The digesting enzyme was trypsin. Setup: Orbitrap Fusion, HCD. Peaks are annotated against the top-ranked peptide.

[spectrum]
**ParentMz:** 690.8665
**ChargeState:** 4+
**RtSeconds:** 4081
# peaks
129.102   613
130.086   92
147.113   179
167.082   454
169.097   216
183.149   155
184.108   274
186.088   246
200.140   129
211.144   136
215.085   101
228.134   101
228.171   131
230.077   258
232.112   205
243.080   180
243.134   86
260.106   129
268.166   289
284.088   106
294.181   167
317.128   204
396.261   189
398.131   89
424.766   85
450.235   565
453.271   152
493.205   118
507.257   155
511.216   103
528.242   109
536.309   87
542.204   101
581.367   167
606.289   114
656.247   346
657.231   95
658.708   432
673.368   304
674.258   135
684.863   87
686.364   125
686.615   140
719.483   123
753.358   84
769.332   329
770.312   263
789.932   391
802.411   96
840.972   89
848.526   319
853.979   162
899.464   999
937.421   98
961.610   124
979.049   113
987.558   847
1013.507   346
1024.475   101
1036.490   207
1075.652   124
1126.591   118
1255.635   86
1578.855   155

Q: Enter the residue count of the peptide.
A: Length: 24 residues.

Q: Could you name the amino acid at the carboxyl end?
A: K = lysine.

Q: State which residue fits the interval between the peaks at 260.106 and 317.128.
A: A difference of 57.022 is observed; it matches glycine (G), residue mass 57.021.

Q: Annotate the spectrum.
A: 129.10: y(1)-H2O | 130.09: y(1)-NH3 | 147.11: y(1) | 169.10: int. PA | 183.15: int. LP-CO | 186.09: int. GQ | 200.14: int. NL-CO | 211.14: int. LP | 228.13: int. NL | 228.17: int. VK | 230.08: int. DN | 232.11: a(2) | 243.08: b(2)-NH3 | 243.13: int. LE | 260.11: b(2) | 268.17: int. PAV | 294.18: y(2) | 317.13: b(3) | 396.26: int. PAVK | 450.24: y(7)++ | 453.27: int. PILE | 493.21: int. PEHE | 507.26: y(8)++ | 536.31: y(4) | 542.20: b(5)-H2O | 606.29: int. PEHEI | 656.25: b(6)-H2O | 657.23: b(6)-NH3 | 658.71: y(17)+++ | 673.37: y(5) | 674.26: b(6) | 684.86: y(11)++ | 686.36: prec-H2O++++ | 686.62: prec-NH3++++ | 753.36: int. PEHEIF | 769.33: b(7)-H2O | 770.31: b(7)-NH3 | 789.93: y(13)++ | 802.41: y(6) | 853.98: y(14)++ | 899.46: y(7) | 937.42: b(9)-H2O | 979.05: y(17)-NH3++ | 987.56: y(17)++ | 1013.51: y(8) | 1036.49: b(10)-H2O | 1126.59: y(9) | 1255.64: y(10) | 1578.86: y(13)

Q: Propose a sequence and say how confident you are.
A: QMGQDNLPAVKPILEINPEHEIFK - confident, 99%